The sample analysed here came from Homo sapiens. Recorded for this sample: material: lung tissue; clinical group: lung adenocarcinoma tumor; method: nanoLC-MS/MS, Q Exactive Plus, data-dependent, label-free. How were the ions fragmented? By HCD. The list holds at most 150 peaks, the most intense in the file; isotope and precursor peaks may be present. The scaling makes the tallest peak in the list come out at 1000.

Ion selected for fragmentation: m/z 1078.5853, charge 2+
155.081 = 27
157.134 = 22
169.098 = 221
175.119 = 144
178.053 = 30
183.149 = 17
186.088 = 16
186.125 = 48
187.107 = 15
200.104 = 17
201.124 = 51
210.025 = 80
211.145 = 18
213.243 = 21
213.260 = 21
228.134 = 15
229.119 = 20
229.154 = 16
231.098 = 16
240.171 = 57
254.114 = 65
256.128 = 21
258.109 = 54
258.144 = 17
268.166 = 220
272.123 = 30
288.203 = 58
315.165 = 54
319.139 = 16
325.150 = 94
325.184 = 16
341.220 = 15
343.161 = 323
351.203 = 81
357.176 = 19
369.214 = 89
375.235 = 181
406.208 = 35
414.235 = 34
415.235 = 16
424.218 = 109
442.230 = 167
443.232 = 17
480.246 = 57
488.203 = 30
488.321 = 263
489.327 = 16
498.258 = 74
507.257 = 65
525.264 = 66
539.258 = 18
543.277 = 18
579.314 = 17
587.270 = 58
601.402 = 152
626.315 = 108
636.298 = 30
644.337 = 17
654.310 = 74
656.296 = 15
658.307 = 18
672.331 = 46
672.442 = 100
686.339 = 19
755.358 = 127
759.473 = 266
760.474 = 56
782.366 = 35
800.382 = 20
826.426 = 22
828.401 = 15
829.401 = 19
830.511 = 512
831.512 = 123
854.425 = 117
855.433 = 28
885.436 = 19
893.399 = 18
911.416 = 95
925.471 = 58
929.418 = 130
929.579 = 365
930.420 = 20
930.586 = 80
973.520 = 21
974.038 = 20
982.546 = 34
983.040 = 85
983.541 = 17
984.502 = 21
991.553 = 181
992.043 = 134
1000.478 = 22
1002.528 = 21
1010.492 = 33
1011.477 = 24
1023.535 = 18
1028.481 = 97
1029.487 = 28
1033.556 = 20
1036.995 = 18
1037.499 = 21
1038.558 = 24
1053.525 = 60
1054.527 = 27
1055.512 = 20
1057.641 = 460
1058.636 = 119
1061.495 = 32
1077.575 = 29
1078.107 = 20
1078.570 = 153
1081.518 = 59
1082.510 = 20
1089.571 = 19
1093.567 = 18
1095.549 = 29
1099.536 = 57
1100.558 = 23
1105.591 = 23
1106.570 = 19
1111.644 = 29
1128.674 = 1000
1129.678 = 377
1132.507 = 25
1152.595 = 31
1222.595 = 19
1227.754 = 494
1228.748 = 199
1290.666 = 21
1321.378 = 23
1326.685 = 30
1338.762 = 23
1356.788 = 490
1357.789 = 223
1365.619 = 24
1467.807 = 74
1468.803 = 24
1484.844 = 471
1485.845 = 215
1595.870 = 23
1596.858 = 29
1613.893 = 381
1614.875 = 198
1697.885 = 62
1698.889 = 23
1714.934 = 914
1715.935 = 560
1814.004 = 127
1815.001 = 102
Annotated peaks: 175.119 -> y1 +R, 288.203 -> y2 +L, 375.235 -> y3 +S, 488.321 -> y4 +L, 601.402 -> y5 +I, 672.442 -> y6 +A, 759.473 -> y7 +S, 830.511 -> y8 +A, 929.579 -> y9 +V, 1057.641 -> y10 +Q, 1128.674 -> y11 +A, 1227.754 -> y12 +V, 1356.788 -> y13 +E, 1484.844 -> y14 +Q, 1613.893 -> y15 +E, 1714.934 -> y16 +T, 1814.004 -> y17 +V, 991.553 -> y19^2 +PA, 272.123 -> b3 +SSP, 343.161 -> b4 +A, 442.230 -> b5 +V, 543.277 -> b6 +T, 800.382 -> b8 +EQ, 929.418 -> b9 +E, 1028.481 -> b10 +V, 1099.536 -> b11 +A, 1111.644 -> y11-NH3, 1338.762 -> y13-H2O, 1467.807 -> y14-NH3, 1595.870 -> y15-H2O, 1596.858 -> y15-NH3, 982.546 -> y19-H2O^2, 983.040 -> y19-NH3^2, 254.114 -> b3-H2O, 325.150 -> b4-H2O, 424.218 -> b5-H2O, 525.264 -> b6-H2O, 654.310 -> b7-H2O, 782.366 -> b8-H2O, 911.416 -> b9-H2O, 1010.492 -> b10-H2O, 1011.477 -> b10-NH3, 1081.518 -> b11-H2O, 315.165 -> a4, 414.235 -> a5, 169.098 -> PA internal, 200.104 -> AQ internal, 201.124 -> VT internal, 228.134 -> QV internal, 229.119 -> EV internal, 231.098 -> TE internal, 256.128 -> SPA internal, 258.109 -> EQ internal, 258.144 -> VAS internal, 268.166 -> PAV internal, 357.176 -> QEV internal, 369.214 -> PAVT internal, 488.203 -> TEQE internal, 498.258 -> PAVTE internal, 626.315 -> PAVTEQ internal, 415.235 -> a5 M+1, 443.232 -> b5 M+1, 489.327 -> y4 M+1, 760.474 -> y7 M+1, 831.512 -> y8 M+1, 930.420 -> b9 M+1, 930.586 -> y9 M+1, 983.541 -> y19-NH3^2 M+1, 1029.487 -> b10 M+1, 1058.636 -> y10 M+1, 1129.678 -> y11 M+1, 1228.748 -> y12 M+1, 1357.789 -> y13 M+1, 1468.803 -> y14-NH3 M+1, 1485.845 -> y14 M+1, 1715.935 -> y16 M+1, 1815.001 -> y17 M+1
Candidate: SSPAVTEQEVAQVASAILSLR [0.99]
Mods: none
Formula: C92H158N26O33
Explained intensity: 82%
Organism: Homo sapiens
Precursor neutral mass: 2155.156 Da